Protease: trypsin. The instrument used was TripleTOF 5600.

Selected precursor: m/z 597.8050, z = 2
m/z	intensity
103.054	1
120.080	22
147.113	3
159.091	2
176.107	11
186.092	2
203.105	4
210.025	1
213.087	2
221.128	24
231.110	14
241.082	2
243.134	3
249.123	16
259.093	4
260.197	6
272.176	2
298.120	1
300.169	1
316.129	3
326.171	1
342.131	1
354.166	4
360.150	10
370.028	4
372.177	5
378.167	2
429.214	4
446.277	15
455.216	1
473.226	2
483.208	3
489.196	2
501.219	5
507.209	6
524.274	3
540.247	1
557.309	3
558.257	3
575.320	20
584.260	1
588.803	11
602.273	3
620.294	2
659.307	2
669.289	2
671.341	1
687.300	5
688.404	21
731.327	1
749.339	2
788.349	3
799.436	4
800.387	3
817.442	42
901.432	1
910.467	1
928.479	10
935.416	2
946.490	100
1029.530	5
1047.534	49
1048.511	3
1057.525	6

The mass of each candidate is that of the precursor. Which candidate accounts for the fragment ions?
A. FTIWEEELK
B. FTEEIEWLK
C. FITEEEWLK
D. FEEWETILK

B

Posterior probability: 99%
Peak assignments:
120.08,imm(F)
147.11,y1
159.09,imm(W)
221.13,a2
231.11,b2-H2O
241.08,int. EE-H2O
243.13,int. EI
249.12,b2
259.09,int. EE
260.20,y2
272.18,int. WL-CO
298.12,int. EW-H2O
300.17,int. WL
316.13,int. EW
354.17,int. EEI-H2O
372.18,int. EEI
378.17,b3
429.21,int. IEW
446.28,y3
473.23,int. TEEI
489.20,b4-H2O
501.22,int. EEIE
507.21,b4
524.27,y8^2+
557.31,y4-H2O
558.26,int. EIEW
575.32,y4
588.80,parent-H2O^2+
620.29,b5
688.40,y5
731.33,b6-H2O
749.34,b6
799.44,y6-H2O
817.44,y6
928.48,y7-H2O
935.42,b7
946.49,y7
1029.53,y8-H2O
1047.53,y8
1048.51,b8